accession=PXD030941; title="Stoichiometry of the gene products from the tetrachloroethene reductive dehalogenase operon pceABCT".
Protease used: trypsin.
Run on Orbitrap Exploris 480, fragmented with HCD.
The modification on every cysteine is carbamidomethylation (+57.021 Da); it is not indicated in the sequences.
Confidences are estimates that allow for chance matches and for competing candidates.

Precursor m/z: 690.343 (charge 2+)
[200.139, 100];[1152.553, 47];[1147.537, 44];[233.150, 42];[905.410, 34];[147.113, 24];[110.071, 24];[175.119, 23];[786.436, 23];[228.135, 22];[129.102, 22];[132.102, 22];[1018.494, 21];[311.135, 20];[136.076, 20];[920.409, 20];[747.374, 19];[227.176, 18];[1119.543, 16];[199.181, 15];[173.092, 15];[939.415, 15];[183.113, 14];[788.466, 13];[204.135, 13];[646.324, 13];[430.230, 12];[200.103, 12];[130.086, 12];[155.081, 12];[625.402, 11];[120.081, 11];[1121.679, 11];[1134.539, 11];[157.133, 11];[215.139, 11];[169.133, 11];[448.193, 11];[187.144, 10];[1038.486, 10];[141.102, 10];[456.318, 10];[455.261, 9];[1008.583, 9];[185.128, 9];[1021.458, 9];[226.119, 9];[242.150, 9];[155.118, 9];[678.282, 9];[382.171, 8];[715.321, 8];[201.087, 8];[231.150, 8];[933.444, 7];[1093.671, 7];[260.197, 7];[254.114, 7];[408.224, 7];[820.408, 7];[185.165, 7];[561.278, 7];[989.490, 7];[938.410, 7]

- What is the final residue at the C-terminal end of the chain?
  L/I = leucine or isoleucine.

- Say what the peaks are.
  132.10 y1, 136.08 Imm-Y, 200.14 a2, 215.14 y2-H2O, 228.14 b2, 233.15 y2, 905.41 b7, 989.49 y8, 1018.49 b8, 1119.54 a9, 1134.54 y9-H2O, 1147.54 b9, 1152.55 y9

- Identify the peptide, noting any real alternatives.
  - NIYDRNELETI, 99%

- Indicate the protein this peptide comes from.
  UDP-glucose 6-dehydrogenase (GQ588_09945, A0A857DJF3), residues 420 to 430.